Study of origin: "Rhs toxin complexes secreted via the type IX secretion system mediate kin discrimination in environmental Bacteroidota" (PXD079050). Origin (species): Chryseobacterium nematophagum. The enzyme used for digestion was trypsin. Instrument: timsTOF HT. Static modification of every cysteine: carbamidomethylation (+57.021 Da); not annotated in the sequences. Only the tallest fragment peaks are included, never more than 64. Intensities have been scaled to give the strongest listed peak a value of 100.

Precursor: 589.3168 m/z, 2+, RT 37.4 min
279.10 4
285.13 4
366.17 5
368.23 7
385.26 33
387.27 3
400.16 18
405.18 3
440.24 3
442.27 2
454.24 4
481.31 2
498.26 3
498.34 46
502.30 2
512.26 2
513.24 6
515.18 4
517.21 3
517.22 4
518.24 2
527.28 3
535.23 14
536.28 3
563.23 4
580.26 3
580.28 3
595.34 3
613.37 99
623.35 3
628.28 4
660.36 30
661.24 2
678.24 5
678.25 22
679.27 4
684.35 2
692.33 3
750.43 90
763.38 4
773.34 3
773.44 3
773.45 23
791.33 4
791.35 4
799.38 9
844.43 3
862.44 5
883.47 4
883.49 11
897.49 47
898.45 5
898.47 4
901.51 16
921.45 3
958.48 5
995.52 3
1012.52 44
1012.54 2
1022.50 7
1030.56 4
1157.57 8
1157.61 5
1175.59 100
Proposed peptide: FEQLASDLVR
Certainty: 90%
Mods: none
Chemical formula: C52H84N14O17
Monoisotopic mass: 1176.6139 Da
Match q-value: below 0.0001
Protein's organism: Chryseobacterium nematophagum
Residues the ladder does not order: A5-S6, L8-R10
Ions assigned:
ion	m/z
y3	387.27
b3	405.18
y4	502.30
y6	660.36
b7-H2O	773.34
y7	773.45
b7	791.35
y8-H2O	883.49
y8	901.51
y9-H2O	1012.54
y9	1030.56